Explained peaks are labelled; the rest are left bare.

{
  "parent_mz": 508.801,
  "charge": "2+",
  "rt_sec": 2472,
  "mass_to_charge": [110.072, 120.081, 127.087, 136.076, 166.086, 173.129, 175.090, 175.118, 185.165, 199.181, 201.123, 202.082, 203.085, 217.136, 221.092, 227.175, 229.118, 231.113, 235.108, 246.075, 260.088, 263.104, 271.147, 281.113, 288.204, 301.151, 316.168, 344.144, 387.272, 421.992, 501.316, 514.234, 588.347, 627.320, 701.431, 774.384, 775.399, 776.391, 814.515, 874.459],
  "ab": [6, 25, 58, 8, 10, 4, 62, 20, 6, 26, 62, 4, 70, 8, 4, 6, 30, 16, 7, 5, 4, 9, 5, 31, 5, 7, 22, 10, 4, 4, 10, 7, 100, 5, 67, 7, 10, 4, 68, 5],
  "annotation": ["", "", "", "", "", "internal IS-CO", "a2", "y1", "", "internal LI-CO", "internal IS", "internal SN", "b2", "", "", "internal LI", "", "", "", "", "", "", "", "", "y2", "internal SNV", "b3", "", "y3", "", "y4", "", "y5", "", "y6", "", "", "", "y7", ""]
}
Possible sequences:
  AMLISNVIR	firm
Modifications: none
Formula: C44H81N13O12S
Calculated mass: 1015.5848 Da
Matched intensity: 65%
Backbone bonds with an ion: 7 of 8
Observed mass: 1015.587 Da
Cleavage: one end was not made by the enzyme
Residues the ladder does not order: A1-M2

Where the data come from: Proteolysis was carried out with trypsin. Instrument and fragmentation method: Q Exactive, HCD.